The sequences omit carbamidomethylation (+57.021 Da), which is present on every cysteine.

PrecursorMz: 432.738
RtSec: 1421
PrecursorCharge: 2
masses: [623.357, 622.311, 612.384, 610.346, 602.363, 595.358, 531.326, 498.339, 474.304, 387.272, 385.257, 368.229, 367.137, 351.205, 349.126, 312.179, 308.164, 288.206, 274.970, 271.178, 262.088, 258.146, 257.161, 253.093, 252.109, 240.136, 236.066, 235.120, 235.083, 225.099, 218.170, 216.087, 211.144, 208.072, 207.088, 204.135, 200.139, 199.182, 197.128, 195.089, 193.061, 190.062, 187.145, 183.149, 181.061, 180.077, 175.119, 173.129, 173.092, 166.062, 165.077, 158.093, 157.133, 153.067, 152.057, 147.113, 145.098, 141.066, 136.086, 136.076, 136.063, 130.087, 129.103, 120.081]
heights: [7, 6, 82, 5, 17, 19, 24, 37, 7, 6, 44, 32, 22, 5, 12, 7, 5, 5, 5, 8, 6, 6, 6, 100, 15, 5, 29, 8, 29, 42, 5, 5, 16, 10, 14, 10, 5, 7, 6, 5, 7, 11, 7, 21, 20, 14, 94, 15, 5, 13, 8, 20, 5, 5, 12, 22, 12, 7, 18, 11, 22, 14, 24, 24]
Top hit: DHNLPIR (confidence 99%)
Modified residues: none
Formula: C37H61N13O11
Species: Proteus mirabilis
Order not shown by the fragments: D1-H2
Fragment ions:
175.119 y1
288.206 y2
385.257 y3
498.339 y4
612.384 y5
253.093 b2
367.137 b3
158.093 y1-17
271.178 y2-17
368.229 y3-17
595.358 y5-17
235.083 b2-18
349.126 b3-18
225.099 a2
183.149 internal LP-28
211.144 internal LP
252.109 internal HN

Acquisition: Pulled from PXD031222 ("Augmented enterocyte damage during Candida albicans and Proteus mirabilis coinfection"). Species listed for the study: Candida albicans and Proteus mirabilis HI4320. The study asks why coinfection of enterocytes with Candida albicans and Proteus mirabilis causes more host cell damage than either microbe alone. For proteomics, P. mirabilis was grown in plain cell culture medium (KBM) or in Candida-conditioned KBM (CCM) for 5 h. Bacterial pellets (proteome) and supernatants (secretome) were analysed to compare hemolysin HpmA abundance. Cleavage enzyme: trypsin. Run on Q Exactive HF.